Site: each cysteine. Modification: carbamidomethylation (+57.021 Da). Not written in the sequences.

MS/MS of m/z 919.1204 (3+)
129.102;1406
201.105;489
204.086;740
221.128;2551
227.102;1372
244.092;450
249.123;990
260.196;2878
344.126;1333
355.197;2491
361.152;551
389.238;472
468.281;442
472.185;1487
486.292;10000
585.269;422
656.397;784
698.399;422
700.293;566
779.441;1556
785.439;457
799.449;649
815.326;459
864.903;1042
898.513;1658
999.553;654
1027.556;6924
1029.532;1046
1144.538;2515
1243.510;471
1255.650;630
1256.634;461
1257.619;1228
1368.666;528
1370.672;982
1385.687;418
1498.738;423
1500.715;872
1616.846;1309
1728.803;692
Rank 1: TFPRPVTVEPMDQLDDEEGLPEKL
Probability: 99%
PTMs: none
Molecular formula: C121H191N29O42S
Calculated monoisotopic mass: 2754.3422 Da
Bonds covered: 14 of 23
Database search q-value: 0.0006
Protein: Non-POU domain-containing octamer-binding protein (NONO, Q15233)
Residues: 217-240
Measured neutral mass: 2754.339 Da
Order not fixed by the main ion series: T1-F2, P3-V6, P10-M11, D15-E17, G19-L20, K23-L24
Labelled peaks:
129.102;1406 n/a
201.105;489 n/a
204.086;740 n/a
221.128;2551 a2
227.102;1372 internal EP
244.092;450 internal DQ
249.123;990 b2
260.196;2878 y2
344.126;1333 internal PMD
355.197;2491 internal PEK
361.152;551 n/a
389.238;472 y3
468.281;442 y4-H2O
472.185;1487 internal PMDQ
486.292;10000 y4
585.269;422 internal PMDQL
656.397;784 y6
698.399;422 b6
700.293;566 internal PMDQLD
779.441;1556 n/a
785.439;457 y7
799.449;649 b7
815.326;459 n/a
864.903;1042 y15^2+
898.513;1658 b8
999.553;654 n/a
1027.556;6924 b9
1029.532;1046 n/a
1144.538;2515 y10
1243.510;471 n/a
1255.650;630 b11
1256.634;461 n/a
1257.619;1228 y11
1368.666;528 y12-NH3
1370.672;982 b12
1385.687;418 y12
1498.738;423 b13
1500.715;872 y13
1616.846;1309 n/a
1728.803;692 y15

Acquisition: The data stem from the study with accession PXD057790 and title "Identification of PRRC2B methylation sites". Sampled organism(s): Homo sapiens. Recorded for this sample: strain: HEK 293T; extract: chymotrypsin digest. Digestion: chymotrypsin. Fragment spectra were generated by HCD and measured on Q Exactive.